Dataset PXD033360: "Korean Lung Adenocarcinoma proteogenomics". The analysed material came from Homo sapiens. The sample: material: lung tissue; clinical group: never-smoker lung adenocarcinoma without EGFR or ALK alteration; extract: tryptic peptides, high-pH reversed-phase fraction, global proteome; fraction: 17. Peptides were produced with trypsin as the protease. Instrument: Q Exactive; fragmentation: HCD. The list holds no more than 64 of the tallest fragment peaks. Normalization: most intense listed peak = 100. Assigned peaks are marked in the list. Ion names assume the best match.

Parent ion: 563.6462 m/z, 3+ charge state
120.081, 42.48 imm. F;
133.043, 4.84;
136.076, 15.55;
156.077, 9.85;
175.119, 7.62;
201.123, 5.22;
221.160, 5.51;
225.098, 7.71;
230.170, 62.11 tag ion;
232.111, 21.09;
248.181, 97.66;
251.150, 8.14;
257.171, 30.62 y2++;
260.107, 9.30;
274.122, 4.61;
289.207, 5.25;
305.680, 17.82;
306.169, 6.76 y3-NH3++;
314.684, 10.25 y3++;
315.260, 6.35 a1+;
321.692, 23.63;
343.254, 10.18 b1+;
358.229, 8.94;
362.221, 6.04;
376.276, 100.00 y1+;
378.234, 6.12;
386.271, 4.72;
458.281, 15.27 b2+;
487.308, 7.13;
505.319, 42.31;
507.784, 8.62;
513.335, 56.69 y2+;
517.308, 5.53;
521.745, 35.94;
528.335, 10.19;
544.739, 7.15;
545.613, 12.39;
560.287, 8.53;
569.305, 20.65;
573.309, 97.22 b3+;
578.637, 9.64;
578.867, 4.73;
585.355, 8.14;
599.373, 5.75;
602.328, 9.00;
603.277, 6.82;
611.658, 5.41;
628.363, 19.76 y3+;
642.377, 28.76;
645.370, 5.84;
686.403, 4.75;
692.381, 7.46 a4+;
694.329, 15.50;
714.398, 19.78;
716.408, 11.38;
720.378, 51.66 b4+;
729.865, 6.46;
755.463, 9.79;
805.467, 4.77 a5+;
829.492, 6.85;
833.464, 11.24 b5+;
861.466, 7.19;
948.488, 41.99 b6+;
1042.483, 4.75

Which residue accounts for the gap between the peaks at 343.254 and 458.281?
The step is 115.027; aspartate (D) has residue mass 115.027 and matches it.

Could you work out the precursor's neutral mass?
Subtract 1.00728 from the m/z and multiply the result by 3: 1687.917 Da.

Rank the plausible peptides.
[TMT6plex]-LDDFLDLN[Deamidated]HK[TMT6plex] (99%)

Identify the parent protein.
Ubiquitin-like domain-containing CTD phosphatase 1 (UBLCP1, Q8WVY7), residues 297 to 306.

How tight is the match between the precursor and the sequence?
m/z (calc) = 563.6468; error = -1.1 ppm.

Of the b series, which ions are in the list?
b1, b2, b3, b4, b5 and b6.